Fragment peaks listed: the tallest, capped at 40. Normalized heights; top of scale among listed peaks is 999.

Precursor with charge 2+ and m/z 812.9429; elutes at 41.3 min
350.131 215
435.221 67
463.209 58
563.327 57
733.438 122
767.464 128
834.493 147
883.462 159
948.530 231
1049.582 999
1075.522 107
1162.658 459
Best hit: FSDLLTNTGIQFLR
Confidence: 0.99
PTMs: none
Intensity explained: 81%
Cleavages seen: 7 of 13
Observed mass: 1623.871 Da
Stretches of unproven order: F1-D3, G9-I10, Q11-R14
Marked peaks:
350.131  b3
563.327  y4
733.438  y6
834.493  y7
948.530  y8
1049.582  y9
1162.658  y10

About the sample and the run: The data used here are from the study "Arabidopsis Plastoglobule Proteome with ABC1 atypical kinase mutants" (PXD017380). Sample from Arabidopsis thaliana. Sample details: strain: Col-0; time: 2.5 weeks growth; medium: soil, 16 hour photoperiod. Digested with trypsin. The mass spectrometer was Q Exactive.